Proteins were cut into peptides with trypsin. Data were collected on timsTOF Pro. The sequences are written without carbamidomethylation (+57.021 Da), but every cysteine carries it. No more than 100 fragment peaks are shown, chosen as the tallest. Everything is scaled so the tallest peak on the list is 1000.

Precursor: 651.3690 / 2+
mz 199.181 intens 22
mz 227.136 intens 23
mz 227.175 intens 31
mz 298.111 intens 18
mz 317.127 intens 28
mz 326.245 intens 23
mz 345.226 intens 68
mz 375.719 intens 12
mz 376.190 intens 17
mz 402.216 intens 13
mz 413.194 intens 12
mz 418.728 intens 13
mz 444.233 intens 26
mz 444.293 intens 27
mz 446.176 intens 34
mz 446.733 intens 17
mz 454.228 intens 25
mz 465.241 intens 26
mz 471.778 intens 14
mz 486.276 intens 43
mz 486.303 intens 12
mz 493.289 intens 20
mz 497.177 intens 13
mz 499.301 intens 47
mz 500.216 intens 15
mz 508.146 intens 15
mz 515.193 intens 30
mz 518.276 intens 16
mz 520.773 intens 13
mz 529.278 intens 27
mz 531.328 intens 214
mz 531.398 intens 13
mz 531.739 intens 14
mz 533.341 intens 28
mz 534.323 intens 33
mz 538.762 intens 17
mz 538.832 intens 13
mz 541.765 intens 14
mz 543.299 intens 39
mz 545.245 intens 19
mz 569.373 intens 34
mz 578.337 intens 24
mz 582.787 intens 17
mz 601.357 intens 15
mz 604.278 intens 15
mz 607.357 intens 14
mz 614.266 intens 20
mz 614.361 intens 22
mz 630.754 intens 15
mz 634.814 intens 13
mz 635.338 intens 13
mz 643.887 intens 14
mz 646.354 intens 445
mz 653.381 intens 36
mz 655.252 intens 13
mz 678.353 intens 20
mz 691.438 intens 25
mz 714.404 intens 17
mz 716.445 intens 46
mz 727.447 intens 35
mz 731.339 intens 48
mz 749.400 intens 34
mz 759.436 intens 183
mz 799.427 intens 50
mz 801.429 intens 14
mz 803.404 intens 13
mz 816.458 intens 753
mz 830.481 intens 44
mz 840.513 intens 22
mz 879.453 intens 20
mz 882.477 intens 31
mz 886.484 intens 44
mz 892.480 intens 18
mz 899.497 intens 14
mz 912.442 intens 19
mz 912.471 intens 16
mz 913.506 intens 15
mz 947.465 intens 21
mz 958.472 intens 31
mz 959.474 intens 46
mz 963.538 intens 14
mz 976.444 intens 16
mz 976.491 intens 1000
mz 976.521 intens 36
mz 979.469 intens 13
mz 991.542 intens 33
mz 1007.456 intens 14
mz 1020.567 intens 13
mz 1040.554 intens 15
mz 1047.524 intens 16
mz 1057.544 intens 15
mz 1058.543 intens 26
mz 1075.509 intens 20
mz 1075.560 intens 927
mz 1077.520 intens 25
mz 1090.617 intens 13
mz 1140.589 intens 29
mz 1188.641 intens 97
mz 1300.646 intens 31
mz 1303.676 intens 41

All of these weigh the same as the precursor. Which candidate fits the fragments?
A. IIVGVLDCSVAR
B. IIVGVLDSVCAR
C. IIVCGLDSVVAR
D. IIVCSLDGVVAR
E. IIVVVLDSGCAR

C

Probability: 0.99
Fragment annotation:
y3+ +VAR 345.226
y4+ +V 444.293
y5+ +S 531.328
y6+ +D 646.354
y7+ +L 759.436
y8+ +G 816.458
y9+ +C 976.491
y10+ +V 1075.560
y11+ +I 1188.641
b2+ +II 227.175
b3+ +V 326.245
b4+ +C 486.276
b5+ +G 543.299
y8-NH3+ 799.427
y9-H2O+ 958.472
y9-NH3+ 959.474
y10-H2O+ 1057.544
y10-NH3+ 1058.543
y10-H2O++ 529.278
a2+ 199.181
internal-VCG 317.127